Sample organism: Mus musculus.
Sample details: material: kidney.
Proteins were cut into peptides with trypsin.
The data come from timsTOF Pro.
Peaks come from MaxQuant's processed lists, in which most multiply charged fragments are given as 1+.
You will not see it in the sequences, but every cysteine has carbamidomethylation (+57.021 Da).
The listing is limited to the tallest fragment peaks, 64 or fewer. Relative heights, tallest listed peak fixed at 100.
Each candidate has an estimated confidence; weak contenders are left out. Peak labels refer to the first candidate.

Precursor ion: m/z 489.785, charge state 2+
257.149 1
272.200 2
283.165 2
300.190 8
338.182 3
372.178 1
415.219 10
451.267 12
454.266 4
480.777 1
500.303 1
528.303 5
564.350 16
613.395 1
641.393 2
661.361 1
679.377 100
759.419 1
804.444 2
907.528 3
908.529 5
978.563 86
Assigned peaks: 338.182 y2 +YR, 451.267 y3 +L, 528.303 b4, 641.393 b5 +L, 804.444 b6 +Y, 500.303 a4, 480.777 prec-H2O 2+, 978.563 prec
Ranking:
#1 RQRSLYR | 60%